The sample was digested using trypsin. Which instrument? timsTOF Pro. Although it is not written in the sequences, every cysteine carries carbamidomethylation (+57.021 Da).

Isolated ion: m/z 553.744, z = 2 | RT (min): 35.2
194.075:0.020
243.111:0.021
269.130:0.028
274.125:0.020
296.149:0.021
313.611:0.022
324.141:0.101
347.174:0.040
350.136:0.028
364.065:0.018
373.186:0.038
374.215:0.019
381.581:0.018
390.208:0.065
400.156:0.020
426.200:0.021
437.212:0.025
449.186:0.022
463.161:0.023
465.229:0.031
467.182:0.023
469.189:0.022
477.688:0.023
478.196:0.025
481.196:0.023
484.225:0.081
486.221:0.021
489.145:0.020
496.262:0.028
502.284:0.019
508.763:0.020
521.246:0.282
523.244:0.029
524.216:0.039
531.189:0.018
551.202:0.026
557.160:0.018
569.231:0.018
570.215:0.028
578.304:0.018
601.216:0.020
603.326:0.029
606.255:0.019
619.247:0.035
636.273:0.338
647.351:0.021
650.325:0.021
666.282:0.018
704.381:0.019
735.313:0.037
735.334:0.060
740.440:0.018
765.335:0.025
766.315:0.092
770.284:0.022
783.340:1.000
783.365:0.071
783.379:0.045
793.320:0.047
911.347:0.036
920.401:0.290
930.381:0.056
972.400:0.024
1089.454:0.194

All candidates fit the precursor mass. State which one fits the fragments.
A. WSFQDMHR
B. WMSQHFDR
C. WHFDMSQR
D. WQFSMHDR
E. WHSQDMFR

Pick C, WHFDMSQR. The number of matched b and y ions is 1 for A, 2 for B, 6 for C, 1 for D and 3 for E.

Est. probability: 99%
Assigned peaks: 390.208 y(3), 521.246 y(4), 636.273 y(5), 783.340 y(6), 920.401 y(7), 324.141 b(2), 373.186 y(3)-NH3, 619.247 y(5)-NH3, 765.335 y(6)-H2O, 766.315 y(6)-NH3, 350.136 b(5)-H2O^2, 296.149 a(2), 400.156 int HFD